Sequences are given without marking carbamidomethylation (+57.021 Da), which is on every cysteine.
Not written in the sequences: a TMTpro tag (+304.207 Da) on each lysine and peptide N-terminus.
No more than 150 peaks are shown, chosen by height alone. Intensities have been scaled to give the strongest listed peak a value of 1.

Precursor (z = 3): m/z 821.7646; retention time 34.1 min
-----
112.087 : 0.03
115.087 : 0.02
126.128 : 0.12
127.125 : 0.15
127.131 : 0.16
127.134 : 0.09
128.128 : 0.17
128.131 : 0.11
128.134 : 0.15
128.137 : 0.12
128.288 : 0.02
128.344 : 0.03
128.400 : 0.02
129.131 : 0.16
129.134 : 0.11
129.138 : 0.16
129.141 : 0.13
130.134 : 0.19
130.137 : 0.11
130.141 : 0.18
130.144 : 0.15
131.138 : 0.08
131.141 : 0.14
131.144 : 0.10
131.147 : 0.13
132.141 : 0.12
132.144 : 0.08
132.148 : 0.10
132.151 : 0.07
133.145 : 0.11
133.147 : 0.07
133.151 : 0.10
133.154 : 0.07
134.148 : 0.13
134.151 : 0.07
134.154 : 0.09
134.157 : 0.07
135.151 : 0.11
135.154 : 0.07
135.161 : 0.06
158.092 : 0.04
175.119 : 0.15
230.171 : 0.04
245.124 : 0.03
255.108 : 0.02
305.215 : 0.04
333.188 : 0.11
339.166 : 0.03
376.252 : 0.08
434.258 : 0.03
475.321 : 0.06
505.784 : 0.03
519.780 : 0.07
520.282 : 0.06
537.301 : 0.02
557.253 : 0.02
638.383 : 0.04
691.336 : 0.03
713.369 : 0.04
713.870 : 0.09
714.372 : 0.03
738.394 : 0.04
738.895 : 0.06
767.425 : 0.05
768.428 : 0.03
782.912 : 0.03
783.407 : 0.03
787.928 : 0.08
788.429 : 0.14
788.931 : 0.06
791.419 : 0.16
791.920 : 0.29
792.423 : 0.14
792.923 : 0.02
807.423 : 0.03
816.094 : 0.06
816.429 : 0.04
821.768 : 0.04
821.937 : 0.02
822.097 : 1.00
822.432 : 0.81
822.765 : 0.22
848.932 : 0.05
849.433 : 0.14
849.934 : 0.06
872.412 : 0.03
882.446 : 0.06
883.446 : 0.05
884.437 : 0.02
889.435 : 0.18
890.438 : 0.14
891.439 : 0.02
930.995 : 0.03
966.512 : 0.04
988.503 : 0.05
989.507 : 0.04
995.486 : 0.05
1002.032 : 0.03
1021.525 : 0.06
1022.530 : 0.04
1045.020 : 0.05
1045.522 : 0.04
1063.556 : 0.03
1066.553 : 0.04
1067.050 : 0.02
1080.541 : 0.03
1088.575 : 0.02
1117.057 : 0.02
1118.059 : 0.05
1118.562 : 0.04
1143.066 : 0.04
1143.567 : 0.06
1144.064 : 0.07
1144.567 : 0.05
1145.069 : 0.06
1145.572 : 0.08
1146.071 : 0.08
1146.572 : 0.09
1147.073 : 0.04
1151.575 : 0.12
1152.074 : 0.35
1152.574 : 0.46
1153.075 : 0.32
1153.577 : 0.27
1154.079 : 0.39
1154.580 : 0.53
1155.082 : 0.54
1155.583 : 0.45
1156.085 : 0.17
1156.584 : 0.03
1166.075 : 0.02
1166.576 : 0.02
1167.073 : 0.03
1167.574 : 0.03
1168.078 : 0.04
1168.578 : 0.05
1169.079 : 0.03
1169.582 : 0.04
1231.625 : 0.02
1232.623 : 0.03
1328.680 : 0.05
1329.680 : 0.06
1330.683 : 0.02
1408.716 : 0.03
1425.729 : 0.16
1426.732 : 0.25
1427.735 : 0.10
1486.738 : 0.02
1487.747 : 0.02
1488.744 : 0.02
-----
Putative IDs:
#1 AVYEDRPPGSVVPTSAAEASR, confident
Modified residues: only the fixed ones; Chemical formula: C100[13C]7H172N28[15N]2O36; Monoisotopic mass: 2462.2726 Da; Backbone bonds with an ion: 13 of 20; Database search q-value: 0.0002; Protein's organism: Homo sapiens; Measured neutral mass: 2462.272 Da; Order not shown by the fragments: G9-V11, P13-T14, S15-E18, A19-S20
Annotation: y_1 at 175.119; y_3 at 333.188; y_7 at 691.336; y_9 at 889.435; y_10 at 988.503; y_13 at 1231.625; y_14 at 1328.680; y_15 at 1425.729; y_15^2 at 713.369; y_16^2 at 791.419; y_17^2 at 848.932; b_1 at 376.252; b_2 at 475.321; b_3 at 638.383; b_4 at 767.425; b_5 at 882.446; b_6^2 at 519.780; b_11^2 at 738.394; b_12^2 at 787.928; y_1-17 at 158.092; y_2-17 at 245.124; y_9-17 at 872.412; y_15-17 at 1408.716; y_16-17^2 at 782.912; b_6-17 at 1021.525; parent-17^3 at 816.094; parent^3 at 821.768; internal PPGS at 339.166; internal PPGSVV at 537.301; internal PTSAAE at 557.253; imm R-17 at 112.087; intact tag at 305.215; reporter at 126.128; reporter at 127.125; reporter at 127.131; reporter at 127.134; reporter at 128.128; reporter at 128.131; reporter at 128.134; reporter at 128.137; reporter at 129.131; reporter at 129.134; reporter at 129.138; reporter at 129.141; reporter at 130.134; reporter at 130.137; reporter at 130.141; reporter at 130.144; reporter at 131.138; reporter at 131.141; reporter at 131.144; reporter at 131.147; reporter at 132.141; reporter at 132.144; reporter at 132.148; reporter at 132.151; reporter at 133.145; reporter at 133.147; reporter at 133.151; reporter at 133.154; reporter at 134.148; reporter at 134.151; reporter at 134.154; reporter at 134.157; reporter at 135.151; reporter at 135.154; reporter at 135.161; b_6^2 13C at 520.282; b_11^2 13C at 738.895; b_4 13C at 768.428; y_16-17^2 13C at 783.407; b_12^2 13C at 788.429; b_12^2 13C2 at 788.931; y_16^2 13C at 791.920; y_16^2 13C2 at 792.423; y_16^2 13C3 at 792.923; parent-17^3 13C at 816.429; b_5 13C at 883.446; y_9 13C at 890.438; y_9 13C2 at 891.439; y_10 13C at 989.507; b_6-17 13C at 1022.530; y_13 13C at 1232.623; y_14 13C at 1329.680; y_14 13C2 at 1330.683; y_15 13C at 1426.732; y_15 13C2 at 1427.735

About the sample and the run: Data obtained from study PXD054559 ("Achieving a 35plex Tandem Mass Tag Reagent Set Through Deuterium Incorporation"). Species: Homo sapiens. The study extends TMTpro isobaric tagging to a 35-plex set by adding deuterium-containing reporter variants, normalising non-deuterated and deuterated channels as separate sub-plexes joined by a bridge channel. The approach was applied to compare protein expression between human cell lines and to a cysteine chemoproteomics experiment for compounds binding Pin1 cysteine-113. The protein sample was treated with trypsin for digestion. Acquired with HCD fragmentation.